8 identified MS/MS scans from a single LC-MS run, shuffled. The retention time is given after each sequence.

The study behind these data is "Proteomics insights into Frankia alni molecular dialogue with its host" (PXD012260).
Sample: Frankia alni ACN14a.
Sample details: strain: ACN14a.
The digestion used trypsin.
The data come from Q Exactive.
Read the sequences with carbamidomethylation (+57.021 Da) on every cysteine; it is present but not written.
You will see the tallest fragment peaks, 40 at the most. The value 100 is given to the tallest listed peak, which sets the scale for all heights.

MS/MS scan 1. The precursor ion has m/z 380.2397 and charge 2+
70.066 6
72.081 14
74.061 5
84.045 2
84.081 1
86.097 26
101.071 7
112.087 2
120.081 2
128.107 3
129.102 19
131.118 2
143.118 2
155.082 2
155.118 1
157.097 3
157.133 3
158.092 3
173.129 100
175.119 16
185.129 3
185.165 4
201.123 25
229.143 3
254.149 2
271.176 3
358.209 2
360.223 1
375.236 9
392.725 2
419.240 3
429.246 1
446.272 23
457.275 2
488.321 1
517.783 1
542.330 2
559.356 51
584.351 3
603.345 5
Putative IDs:
1) TVIASLR | 98%
Ion assignments: 72.08 -> immonium V, 74.06 -> a1, 86.10 -> immonium L/I, 112.09 -> immonium R-NH3, 157.13 -> internal-IA-CO, 158.09 -> y1-NH3, 173.13 -> a2, 175.12 -> y1, 185.13 -> internal-IA, 201.12 -> b2, 271.18 -> y2-NH3, 358.21 -> y3-NH3, 375.24 -> y3, 429.25 -> y4-NH3, 446.27 -> y4, 542.33 -> y5-NH3, 559.36 -> y5
RT (min): 29.3

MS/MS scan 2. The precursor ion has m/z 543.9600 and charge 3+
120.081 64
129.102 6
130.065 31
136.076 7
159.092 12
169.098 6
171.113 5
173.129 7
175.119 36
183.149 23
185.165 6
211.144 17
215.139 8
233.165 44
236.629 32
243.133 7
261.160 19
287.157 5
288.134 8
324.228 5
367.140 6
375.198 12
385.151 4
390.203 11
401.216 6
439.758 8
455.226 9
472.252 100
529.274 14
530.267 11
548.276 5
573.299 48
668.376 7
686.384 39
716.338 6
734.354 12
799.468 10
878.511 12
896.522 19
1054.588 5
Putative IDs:
1) FLEWSAPLLTPAER | 99%
Ion assignments: 120.08 -> immonium F, 159.09 -> immonium W, 169.10 -> internal-AP, 175.12 -> y1, 183.15 -> internal-PL-CO, 211.14 -> internal-PL, 215.14 -> internal-LT, 233.17 -> a2, 236.63 -> y4^2+, 243.13 -> internal-LE, 261.16 -> b2, 287.16 -> y5^2+, 324.23 -> internal-PLL, 375.20 -> y3, 390.20 -> b3, 439.76 -> y8-H2O^2+, 455.23 -> y4-NH3, 472.25 -> y4, 573.30 -> y5, 668.38 -> y6-H2O, 686.38 -> y6, 716.34 -> b6-H2O, 734.35 -> b6, 799.47 -> y7, 878.51 -> y8-H2O, 896.52 -> y8, 1054.59 -> y10
RT (min): 57.6

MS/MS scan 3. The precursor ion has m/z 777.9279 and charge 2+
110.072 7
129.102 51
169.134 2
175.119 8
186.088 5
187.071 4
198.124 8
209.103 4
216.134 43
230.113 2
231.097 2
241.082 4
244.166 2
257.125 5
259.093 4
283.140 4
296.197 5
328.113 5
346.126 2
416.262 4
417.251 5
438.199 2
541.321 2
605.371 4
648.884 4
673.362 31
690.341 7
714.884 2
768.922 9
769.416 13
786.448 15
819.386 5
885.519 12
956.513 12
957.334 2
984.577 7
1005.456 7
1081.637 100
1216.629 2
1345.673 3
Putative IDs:
1) EESKPVVLPATATGR | 99%
Ion assignments: 175.12 -> y1, 198.12 -> internal-SK-H2O, 216.13 -> internal-SK, 230.11 -> internal-ATG, 231.10 -> a2, 241.08 -> b2-H2O, 259.09 -> b2, 296.20 -> internal-PVV, 328.11 -> b3-H2O, 346.13 -> b3, 541.32 -> y11^2+, 605.37 -> y12^2+, 648.88 -> y13^2+, 673.36 -> y7, 768.92 -> prec-H2O^2+, 769.42 -> b7, 786.45 -> y8, 885.52 -> y9, 984.58 -> y10, 1081.64 -> y11
RT (min): 27.4

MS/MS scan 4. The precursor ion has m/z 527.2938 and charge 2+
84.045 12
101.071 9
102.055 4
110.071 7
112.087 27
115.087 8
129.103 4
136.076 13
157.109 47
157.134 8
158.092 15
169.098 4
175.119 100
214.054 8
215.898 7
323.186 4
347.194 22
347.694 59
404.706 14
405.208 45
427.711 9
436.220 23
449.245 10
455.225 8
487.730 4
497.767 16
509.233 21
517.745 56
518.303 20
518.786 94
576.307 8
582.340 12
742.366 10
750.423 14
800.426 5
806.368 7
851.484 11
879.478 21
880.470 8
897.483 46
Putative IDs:
1) RPAVASPAER | 99%
Ion assignments: 84.05 -> immonium E-H2O, 102.06 -> immonium E, 112.09 -> immonium R-NH3, 157.11 -> y1-H2O, 158.09 -> y1-NH3, 175.12 -> y1, 449.25 -> y9^2+, 455.23 -> y4-NH3, 518.79 -> prec-NH3^2+, 582.34 -> b6, 750.42 -> b8, 800.43 -> y8, 879.48 -> b9, 897.48 -> y9
RT (min): 11.2

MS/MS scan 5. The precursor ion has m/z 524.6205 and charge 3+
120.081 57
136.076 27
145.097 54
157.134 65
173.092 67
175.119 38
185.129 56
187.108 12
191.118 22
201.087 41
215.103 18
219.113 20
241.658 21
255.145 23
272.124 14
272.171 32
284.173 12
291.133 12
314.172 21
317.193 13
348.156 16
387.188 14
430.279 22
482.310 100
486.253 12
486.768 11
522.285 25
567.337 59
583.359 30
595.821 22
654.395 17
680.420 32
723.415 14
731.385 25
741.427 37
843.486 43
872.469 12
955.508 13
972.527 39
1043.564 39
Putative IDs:
1) TAVDVLTMSATPIPR | 99%
Ion assignments: 145.10 -> a2, 173.09 -> b2, 175.12 -> y1, 187.11 -> internal-VD-CO, 215.10 -> internal-VD, 241.66 -> y4^2+, 255.15 -> y2-NH3, 272.17 -> y2, 314.17 -> internal-VDV, 387.19 -> b4, 482.31 -> y4, 486.25 -> b5, 583.36 -> y5, 654.40 -> y6, 723.42 -> y7-H2O, 741.43 -> y7, 872.47 -> y8, 955.51 -> y9-H2O
RT (min): 53.5

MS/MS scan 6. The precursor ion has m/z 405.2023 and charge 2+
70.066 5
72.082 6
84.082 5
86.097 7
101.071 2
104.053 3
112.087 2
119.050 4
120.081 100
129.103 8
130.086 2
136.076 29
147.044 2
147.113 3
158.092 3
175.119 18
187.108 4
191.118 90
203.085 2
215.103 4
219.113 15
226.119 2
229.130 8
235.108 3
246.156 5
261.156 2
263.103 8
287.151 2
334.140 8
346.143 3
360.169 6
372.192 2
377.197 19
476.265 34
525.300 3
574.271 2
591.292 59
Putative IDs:
1) AFDVMAR | 99%
Ion assignments: 72.08 -> immonium V, 104.05 -> immonium M, 112.09 -> immonium R-NH3, 120.08 -> immonium F, 158.09 -> y1-NH3, 175.12 -> y1, 187.11 -> internal-DV-CO, 191.12 -> a2, 203.09 -> internal-MA, 215.10 -> internal-DV, 219.11 -> b2, 229.13 -> y2-NH3, 235.11 -> internal-FD-CO, 246.16 -> y2, 263.10 -> internal-FD, 334.14 -> b3, 346.14 -> internal-DVM, 360.17 -> y3-NH3, 377.20 -> y3, 476.27 -> y4, 574.27 -> y5-NH3, 591.29 -> y5
RT (min): 33.8

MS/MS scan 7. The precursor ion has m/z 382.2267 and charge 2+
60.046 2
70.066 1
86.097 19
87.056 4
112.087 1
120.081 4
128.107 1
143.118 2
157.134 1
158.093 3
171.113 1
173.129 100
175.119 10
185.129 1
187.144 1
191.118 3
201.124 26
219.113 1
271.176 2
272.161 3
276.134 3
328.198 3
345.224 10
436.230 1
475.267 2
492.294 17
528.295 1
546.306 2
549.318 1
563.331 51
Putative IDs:
1) SLAFGLR | 99%
Ion assignments: 60.05 -> a1, 86.10 -> immonium L/I, 112.09 -> immonium R-NH3, 120.08 -> immonium F, 143.12 -> internal-GL-CO, 157.13 -> internal-LA-CO, 158.09 -> y1-NH3, 171.11 -> internal-GL, 173.13 -> a2, 175.12 -> y1, 185.13 -> internal-LA, 191.12 -> internal-AF-CO, 201.12 -> b2, 219.11 -> internal-AF, 271.18 -> y2-NH3, 272.16 -> b3, 276.13 -> internal-AFG, 328.20 -> y3-NH3, 345.22 -> y3, 475.27 -> y4-NH3, 492.29 -> y4, 546.31 -> y5-NH3, 563.33 -> y5
RT (min): 42.2

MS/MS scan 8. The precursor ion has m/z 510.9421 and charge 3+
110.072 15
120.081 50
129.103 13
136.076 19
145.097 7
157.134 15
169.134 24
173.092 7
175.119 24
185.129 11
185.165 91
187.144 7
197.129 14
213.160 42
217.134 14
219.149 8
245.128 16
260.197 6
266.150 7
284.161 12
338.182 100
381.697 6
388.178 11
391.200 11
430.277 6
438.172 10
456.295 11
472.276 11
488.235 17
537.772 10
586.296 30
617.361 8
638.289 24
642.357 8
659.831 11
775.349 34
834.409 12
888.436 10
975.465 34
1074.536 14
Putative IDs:
1) IVFPVSIHNADYR | 99%
Ion assignments: 110.07 -> immonium H, 120.08 -> immonium F, 136.08 -> immonium Y, 169.13 -> internal-PV-CO, 175.12 -> y1, 185.17 -> a2, 197.13 -> internal-PV, 213.16 -> b2, 217.13 -> internal-FP-CO, 245.13 -> internal-FP, 266.15 -> internal-PVS-H2O, 284.16 -> internal-PVS, 338.18 -> y2, 388.18 -> y6^2+, 391.20 -> y10^3+, 438.17 -> internal-HNAD, 488.24 -> y8^2+, 537.77 -> y9^2+, 586.30 -> y10^2+, 638.29 -> y5, 659.83 -> y11^2+, 775.35 -> y6, 888.44 -> y7, 975.47 -> y8, 1074.54 -> y9
RT (min): 44.3